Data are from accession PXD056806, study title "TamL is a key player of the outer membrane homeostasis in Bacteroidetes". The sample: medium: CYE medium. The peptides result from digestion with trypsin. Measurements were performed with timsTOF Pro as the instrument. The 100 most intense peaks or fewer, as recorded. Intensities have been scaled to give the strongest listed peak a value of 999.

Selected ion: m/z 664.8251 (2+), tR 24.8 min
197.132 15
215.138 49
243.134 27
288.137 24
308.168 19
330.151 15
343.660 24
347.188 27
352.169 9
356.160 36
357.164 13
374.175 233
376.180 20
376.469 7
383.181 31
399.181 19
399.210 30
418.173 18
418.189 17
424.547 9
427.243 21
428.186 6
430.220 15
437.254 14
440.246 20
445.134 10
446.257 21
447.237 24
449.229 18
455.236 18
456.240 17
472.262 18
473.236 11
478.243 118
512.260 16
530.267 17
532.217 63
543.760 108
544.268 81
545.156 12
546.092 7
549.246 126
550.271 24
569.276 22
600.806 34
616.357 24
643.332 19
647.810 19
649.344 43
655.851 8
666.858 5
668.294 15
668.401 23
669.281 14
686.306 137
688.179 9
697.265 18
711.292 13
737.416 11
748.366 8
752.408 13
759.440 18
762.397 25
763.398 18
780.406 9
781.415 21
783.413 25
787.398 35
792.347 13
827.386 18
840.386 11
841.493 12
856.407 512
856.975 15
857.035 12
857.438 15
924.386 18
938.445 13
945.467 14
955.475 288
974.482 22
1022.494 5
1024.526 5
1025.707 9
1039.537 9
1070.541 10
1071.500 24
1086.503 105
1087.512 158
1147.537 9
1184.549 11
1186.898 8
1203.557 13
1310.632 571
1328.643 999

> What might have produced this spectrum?
EIMVGIHNQC[Carbamidomethyl]K - near certain, 99%

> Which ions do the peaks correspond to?
1328.643 (precursor); 856.407 (y7); 955.475 (y8); 374.175 (b3); 686.306 (y5); 549.246 (y4); 478.243 (y8^2+); 543.760 (y9^2+); 1086.503 (y9); 532.217 (y4-NH3); 215.138 (a2); 356.160 (b3-H2O); 243.134 (b2); 762.397 (b7-H2O); 288.137 (internal MVG); 343.660 (y5^2+); 763.398 (b7-H2O isotope); 455.236 (b4-H2O); 418.173 (y3-NH3); 530.267 (b5); 512.260 (b5-H2O); 669.281 (y5-NH3); 357.164 (b3-H2O isotope); 752.408 (a7); 938.445 (y8-NH3); 473.236 (b4); 780.406 (b7); 1022.494 (b9)

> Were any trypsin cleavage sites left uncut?
No missed cleavages.

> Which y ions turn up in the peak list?
y4, y5, y7, y8 and y9.

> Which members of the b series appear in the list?
b2, b3, b4, b5, b7 and b9.

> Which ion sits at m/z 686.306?
That peak, m/z 686.306, is y5: the last 5 residues (HNQCK), charge 1+.